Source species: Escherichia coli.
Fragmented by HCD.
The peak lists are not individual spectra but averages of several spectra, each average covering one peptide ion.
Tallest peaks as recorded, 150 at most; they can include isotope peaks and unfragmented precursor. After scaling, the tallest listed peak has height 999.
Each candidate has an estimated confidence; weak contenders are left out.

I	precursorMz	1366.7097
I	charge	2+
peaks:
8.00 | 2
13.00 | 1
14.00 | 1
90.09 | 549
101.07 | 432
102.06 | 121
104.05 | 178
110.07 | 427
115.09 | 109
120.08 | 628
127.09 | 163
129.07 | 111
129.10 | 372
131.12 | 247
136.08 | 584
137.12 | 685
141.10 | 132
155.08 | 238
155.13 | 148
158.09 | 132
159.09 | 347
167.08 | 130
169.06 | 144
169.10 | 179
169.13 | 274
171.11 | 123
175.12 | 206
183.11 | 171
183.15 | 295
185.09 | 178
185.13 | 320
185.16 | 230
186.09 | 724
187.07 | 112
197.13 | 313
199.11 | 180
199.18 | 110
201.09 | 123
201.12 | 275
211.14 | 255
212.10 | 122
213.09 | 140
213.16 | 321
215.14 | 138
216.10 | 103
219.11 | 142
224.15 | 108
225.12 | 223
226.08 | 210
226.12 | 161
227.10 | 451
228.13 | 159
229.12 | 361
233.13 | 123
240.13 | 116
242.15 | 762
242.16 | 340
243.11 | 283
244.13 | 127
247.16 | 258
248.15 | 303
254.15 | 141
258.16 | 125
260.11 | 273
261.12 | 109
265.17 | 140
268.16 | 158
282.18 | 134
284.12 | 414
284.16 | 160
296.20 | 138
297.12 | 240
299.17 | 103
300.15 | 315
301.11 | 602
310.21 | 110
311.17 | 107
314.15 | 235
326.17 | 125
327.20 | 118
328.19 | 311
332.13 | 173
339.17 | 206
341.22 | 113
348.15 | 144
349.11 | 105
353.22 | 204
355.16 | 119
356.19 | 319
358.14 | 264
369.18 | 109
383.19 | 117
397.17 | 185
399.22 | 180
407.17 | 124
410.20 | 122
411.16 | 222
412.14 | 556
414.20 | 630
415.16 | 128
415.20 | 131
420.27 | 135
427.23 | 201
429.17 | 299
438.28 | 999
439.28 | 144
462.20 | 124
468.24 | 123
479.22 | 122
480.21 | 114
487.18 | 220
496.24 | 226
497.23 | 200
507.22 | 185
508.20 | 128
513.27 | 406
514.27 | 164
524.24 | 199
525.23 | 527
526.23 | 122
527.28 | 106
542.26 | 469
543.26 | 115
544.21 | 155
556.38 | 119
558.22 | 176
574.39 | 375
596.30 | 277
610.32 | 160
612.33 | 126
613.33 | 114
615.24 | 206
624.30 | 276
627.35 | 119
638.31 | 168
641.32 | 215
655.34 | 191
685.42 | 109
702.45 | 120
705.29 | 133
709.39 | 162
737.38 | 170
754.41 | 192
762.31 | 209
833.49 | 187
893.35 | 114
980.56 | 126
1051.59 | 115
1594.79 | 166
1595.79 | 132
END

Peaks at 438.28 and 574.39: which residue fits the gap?
The match is lysine (K) with a heavy SILAC label: gap 136.11, residue mass 136.11.

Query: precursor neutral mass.
First m/z − 1.00728, then × 2: 2731.405 Da.

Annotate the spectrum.
immonium Q = 101.07, immonium E = 102.06, immonium M = 104.05, immonium F = 120.08, y1-H2O = 137.12, y1 = 155.13, immonium W = 159.09, y2-H2O = 224.15, b2-NH3 = 225.12, b2 = 242.15, y2 = 242.16, int VGP = 254.15, int GPE = 284.12, int PVS = 284.16, int ADL = 300.15, int NAD = 301.11, int QNA = 314.15, int DLV = 328.19, int MEA = 332.13, b3-NH3 = 339.17, int EAF = 348.15, b3 = 356.19, int PEM = 358.14, int VGPE = 383.19, int ADLV = 399.22, int FMQ = 407.17, b4-NH3 = 410.20, int NADL = 414.20, int GPEM = 415.16, int NADL iso1 = 415.20, y4-H2O = 420.27, b4 = 427.23, int QNAD = 429.17, y4 = 438.28, y4 iso1 = 439.28, int PEME = 487.18, a5 = 514.27, b5-H2O = 524.24, b5-NH3 = 525.23, b5-NH3 iso1 = 526.23, b5 = 542.26, b5 iso1 = 543.26, y5-H2O = 556.38, int PEMEA = 558.22, y5 = 574.39, a6 = 627.35, b6-NH3 = 638.31, b6 = 655.34, y6-NH3 = 685.42, y6 = 702.45, int PEMEAF = 705.29, b7-NH3 = 737.38, b7 = 754.41, y7 = 833.49, y8 = 980.56, y9 = 1051.59, y14 = 1594.79, y14 iso1 = 1595.79

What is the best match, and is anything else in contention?
LQNADLVVWVGPEMEAFMQK[+8.0142]PVSK[+8.0142]
How sure: 99%